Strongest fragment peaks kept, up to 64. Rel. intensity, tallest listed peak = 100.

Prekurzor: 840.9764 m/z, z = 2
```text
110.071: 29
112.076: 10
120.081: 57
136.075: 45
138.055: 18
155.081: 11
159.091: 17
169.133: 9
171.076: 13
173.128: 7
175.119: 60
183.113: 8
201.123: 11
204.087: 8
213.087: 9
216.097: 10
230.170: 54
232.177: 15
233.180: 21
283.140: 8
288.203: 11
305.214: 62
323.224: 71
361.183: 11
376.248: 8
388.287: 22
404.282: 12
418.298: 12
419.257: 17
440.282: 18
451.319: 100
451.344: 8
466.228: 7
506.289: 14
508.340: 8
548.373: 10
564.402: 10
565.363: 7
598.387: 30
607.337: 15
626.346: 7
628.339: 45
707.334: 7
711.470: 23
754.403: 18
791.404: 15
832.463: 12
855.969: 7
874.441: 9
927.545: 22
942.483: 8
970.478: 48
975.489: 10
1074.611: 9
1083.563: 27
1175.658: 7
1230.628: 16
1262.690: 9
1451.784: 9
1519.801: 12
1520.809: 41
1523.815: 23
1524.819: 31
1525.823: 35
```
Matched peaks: 451.319 y1; 598.387 y2; 711.470 y3; 927.545 y5; 1074.611 y6; 1175.658 y7; 1262.690 y8; 419.257 b1; 506.289 b2; 607.337 b3; 754.403 b4; 970.478 b6; 1083.563 b7; 1230.628 b8; 942.483 a6; 832.463 precursor-17^2; 120.081 imm(F); 305.214 tag ion
Matches:
* [TMTpro]-NSTFSEIFK[TMTpro] - confident, 99%
Modifications: a TMTpro tag on the N-terminus and a TMTpro tag on K9
Chemical formula: C65[13C]14H123N13[15N]4O22
Error: +0.2 ppm
Share of listed intensity explained: 37%
Backbone bonds with an ion: 7 of 8
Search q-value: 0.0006
Protein's organism: Homo sapiens
Order taken from the database: S5-E6

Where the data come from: The sample derives from Homo sapiens. enzyme=trypsin. Mass spectrometer Orbitrap Exploris 480, fragmentation HCD.